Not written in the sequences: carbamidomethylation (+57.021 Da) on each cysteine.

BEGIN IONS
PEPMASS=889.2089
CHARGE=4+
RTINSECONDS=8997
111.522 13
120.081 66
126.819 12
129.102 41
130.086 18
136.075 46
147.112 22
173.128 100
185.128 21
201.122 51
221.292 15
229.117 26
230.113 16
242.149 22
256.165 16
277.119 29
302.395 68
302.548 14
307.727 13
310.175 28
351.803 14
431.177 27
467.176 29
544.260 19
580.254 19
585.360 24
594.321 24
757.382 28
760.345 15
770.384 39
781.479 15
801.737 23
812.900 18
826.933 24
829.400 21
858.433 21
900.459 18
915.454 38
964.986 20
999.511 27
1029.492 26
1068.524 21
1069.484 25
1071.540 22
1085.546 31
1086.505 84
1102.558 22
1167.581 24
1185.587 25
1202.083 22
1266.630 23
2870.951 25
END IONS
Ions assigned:
- 147.112: y1
- 310.175: y2
- 594.321: y5
- 757.382: y6
- 858.433: y7
- 915.454: y8
- 1029.492: y9
- 1185.587: y11
- 201.122: b2
- 431.177: b4
- 544.260: b5
- 770.384: b15²⁺
- 826.933: b16²⁺
- 900.459: b17²⁺
- 964.986: b18²⁺
- 129.102: y1-H2O
- 130.086: y1-NH3
- 1069.484: y10-NH3
- 1167.581: y11-H2O
- 1266.630: y12-H2O
- 999.511: y18-NH3²⁺
- 173.128: a2
- 185.128: internal AL
- 229.117: internal LD
- 242.149: internal AGI
- 256.165: internal VVG
- 277.119: internal FE
- 120.081: immonium F
- 136.075: immonium Y
Likeliest peptide: SLDDIDLSALRDPAGIFELVEVVGNGTYGQVYK
Conf.: almost certain, 99%
PTMs: none
Chemical formula: C159H249N39O53
Calculated monoisotopic mass: 3552.7988 Da
Intensity explained: 62%
Backbone bonds with an ion: 15 of 32
Neutral mass: 3552.806 Da
Order not fixed by the main ion series: S1-L2, D6-G15, L19-V22, V23-G24, G29-V31

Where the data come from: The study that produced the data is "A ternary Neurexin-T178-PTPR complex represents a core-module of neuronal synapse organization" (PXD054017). The study's record names Mus musculus and Rattus norvegicus. Protease used: trypsin. The fragmentation method was HCD.